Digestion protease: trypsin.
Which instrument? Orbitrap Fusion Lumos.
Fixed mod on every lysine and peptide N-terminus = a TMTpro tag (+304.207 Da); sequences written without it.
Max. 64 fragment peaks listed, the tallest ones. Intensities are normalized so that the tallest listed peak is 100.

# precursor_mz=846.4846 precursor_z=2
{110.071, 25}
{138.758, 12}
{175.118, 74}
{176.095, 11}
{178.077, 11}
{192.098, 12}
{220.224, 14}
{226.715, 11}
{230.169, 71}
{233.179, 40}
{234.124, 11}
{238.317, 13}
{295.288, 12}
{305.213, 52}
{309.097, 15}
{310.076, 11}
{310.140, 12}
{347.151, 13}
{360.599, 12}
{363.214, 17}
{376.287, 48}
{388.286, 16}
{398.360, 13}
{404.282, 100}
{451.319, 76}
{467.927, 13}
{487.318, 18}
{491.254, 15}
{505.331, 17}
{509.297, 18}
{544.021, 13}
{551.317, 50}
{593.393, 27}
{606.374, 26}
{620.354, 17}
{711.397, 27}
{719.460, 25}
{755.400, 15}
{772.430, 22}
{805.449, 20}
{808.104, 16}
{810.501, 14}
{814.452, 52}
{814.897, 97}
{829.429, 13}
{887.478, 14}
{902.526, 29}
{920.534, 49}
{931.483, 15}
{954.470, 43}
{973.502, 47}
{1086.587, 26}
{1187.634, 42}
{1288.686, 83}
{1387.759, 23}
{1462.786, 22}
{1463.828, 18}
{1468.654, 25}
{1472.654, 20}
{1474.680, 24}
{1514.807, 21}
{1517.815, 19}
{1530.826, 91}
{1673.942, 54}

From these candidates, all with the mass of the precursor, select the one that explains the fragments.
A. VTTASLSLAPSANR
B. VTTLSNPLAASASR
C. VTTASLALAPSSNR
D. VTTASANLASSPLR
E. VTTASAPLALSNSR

Choice B (VTTLSNPLAASASR). b and y ions matched: 7 for A, 12 for B, 7 for C, 7 for D and 7 for E.

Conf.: firm, 99%
Fragment matches:
175.118 → y1
305.213 → tag ion
376.287 → a1
404.282 → b1
487.318 → b2-H2O
491.254 → y5
505.331 → b2
606.374 → b3
719.460 → b4
755.400 → y8-NH3
772.430 → y8
902.526 → b6-H2O
920.534 → b6
973.502 → y10
1086.587 → y11
1187.634 → y12
1288.686 → y13